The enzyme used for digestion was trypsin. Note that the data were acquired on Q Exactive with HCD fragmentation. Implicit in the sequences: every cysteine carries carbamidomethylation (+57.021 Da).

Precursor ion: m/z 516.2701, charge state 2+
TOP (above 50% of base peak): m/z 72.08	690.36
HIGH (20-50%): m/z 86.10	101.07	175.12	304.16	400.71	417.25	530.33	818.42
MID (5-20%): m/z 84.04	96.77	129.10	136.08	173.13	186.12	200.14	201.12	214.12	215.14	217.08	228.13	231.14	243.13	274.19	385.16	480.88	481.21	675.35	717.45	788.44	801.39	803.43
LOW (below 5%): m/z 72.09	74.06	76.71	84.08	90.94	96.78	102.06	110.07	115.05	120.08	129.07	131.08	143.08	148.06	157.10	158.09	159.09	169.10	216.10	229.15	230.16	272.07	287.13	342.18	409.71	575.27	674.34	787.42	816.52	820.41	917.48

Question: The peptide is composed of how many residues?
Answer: The peptide has 9 residues.

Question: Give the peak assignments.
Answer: y1 +R 175.12, y2 +E 304.16, y3 +L 417.25, y4 +I 530.33, y5 +C 690.36, y6 +Q 818.42, y6(2+) 409.71, b2 +GG 115.05, b3 +V 214.12, b4 +Q 342.18, y1-17 158.09, y2-17 287.13, y6-17 801.39, y6-18(2+) 400.71, a3 186.12, int. GV-28 129.10, int. GV 157.10, int. VQ-28 200.14, int. LE-28 215.14, int. VQ 228.13, int. LE 243.13, immonium V 72.08, immonium E-18 84.04, immonium L/I 86.10, immonium Q 101.07, immonium E 102.06

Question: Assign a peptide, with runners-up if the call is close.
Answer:
1. GGVQCILER 99%

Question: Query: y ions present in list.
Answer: y1, y2, y3, y4, y5 and y6.